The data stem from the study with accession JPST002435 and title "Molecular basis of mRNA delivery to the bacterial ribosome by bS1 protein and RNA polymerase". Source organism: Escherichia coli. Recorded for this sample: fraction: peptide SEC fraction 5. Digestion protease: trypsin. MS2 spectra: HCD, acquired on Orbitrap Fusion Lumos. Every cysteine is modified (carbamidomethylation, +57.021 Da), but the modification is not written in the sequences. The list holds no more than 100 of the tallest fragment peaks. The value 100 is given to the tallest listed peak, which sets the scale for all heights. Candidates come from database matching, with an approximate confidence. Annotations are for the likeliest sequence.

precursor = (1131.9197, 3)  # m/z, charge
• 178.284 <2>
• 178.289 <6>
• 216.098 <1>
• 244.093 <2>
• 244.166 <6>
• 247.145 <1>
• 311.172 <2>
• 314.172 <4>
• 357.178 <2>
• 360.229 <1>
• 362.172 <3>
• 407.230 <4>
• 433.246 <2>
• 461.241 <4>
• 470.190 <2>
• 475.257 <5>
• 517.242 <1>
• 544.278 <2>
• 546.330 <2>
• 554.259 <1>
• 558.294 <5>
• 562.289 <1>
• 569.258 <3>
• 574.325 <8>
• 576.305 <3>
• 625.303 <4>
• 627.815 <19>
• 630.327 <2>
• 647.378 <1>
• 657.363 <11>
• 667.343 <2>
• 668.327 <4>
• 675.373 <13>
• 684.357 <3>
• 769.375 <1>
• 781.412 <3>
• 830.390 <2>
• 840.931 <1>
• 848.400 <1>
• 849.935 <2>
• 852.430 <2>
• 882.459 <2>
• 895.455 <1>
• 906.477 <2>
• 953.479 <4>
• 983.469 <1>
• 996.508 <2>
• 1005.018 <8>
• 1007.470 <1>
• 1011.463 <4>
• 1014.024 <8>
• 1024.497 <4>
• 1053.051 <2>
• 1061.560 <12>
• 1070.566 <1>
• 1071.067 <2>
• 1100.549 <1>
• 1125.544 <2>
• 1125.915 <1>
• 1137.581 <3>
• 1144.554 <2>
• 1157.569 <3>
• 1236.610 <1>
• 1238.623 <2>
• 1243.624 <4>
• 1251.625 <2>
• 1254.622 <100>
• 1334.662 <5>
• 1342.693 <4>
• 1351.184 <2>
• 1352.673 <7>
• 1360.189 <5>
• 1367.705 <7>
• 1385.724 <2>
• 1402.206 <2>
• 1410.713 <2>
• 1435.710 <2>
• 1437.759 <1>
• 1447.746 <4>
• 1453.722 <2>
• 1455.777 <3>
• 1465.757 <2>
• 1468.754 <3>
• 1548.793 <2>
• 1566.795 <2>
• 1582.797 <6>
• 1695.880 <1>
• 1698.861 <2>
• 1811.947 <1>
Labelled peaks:
- y2 +PK, 244.166
- y3 +Y, 407.230
- y5 +SM, 625.303
- y7 +NI, 852.430
- y8 +T, 953.479
- y9 +F, 1100.549
- y10 +G, 1157.569
- y11 +P, 1254.622
- y11(2+), 627.815
- y12 +L, 1367.705
- y12(2+), 684.357
- y13 +T, 1468.754
- y14 +N, 1582.797
- y15 +I, 1695.880
- y24(2+), 1360.189
- y25(2+) +T, 1410.713
- b3 +VDV, 314.172
- b4 +F, 461.241
- b5 +L, 574.325
- b6 +T, 675.373
- b10, 1144.554
- b11 +V, 1243.624
- b12 +V, 1342.693
- b13 +I, 1455.777
- b15 +NE, 1698.861
- b16 +I, 1811.947
- y11-H2O, 1236.610
- y22-NH3(2+), 1238.623
- y24-H2O(2+), 1351.184
- y25-NH3(2+), 1402.206
- b6-H2O, 657.363
- b13-H2O, 1437.759
- a4, 433.246
- a5, 546.330
- a6, 647.378
- parent-H2O(3+), 1125.915
- int(NT), 216.098
- int(EN), 244.093
- int(VF), 247.145
- int(INE), 357.178
- int(VFL), 360.229
- int(DVF), 362.172
- int(PENE), 470.190
- int(DVFL), 475.257
- int(PGFTN), 517.242
- int(PENEV), 569.258
- int(PGFTNI), 630.327
- int(PENEVV), 668.327
Possible peptides:
1) VDVFLTPENEVVINEINTLPGFTNISMYPK, high, 99%
Error: +4.7 ppm
Bond coverage: 20 of 29
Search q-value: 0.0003
Source protein: D-alanine--D-alanine ligase A (ddlA, P0A6J9)
Protein positions: 301-330
Protein's organism: Escherichia coli
Observed mass: 3392.737 Da